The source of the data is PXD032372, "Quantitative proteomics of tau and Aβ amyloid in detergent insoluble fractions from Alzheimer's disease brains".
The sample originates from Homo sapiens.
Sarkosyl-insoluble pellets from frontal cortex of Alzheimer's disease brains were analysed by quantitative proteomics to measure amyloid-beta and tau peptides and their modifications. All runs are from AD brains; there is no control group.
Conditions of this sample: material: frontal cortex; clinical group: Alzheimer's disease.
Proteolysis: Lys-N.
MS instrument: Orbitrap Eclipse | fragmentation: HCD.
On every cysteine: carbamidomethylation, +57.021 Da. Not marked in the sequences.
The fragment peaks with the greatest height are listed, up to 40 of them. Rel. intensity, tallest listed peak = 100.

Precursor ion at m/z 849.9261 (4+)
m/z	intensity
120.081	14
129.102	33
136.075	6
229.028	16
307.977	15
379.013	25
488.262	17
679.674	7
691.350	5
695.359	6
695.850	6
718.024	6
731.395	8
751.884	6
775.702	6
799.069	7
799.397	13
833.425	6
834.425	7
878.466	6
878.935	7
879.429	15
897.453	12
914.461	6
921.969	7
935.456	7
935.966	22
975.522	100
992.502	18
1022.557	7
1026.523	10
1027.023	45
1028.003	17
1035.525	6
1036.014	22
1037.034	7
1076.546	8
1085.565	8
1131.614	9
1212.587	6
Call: KCIGGVIFFHETLYQKDDNGVPFVRTIQD
Match probability: 0.90
Other candidates: none
Calculated mass: 3395.6972 Da
Matched intensity: 39%
Species: Homo sapiens
Fragment assignments: Imm-F 120.081, Imm-Y 136.075, y8++ 488.262, b17+++ 679.674, b12++ 695.359, b18+++ 718.024, y6 731.395, b13++ 751.884, b14++ 833.425, y7 878.466, b15++ 897.453, y8 975.522, b9 1022.557, b18++ 1076.546, y10 1131.614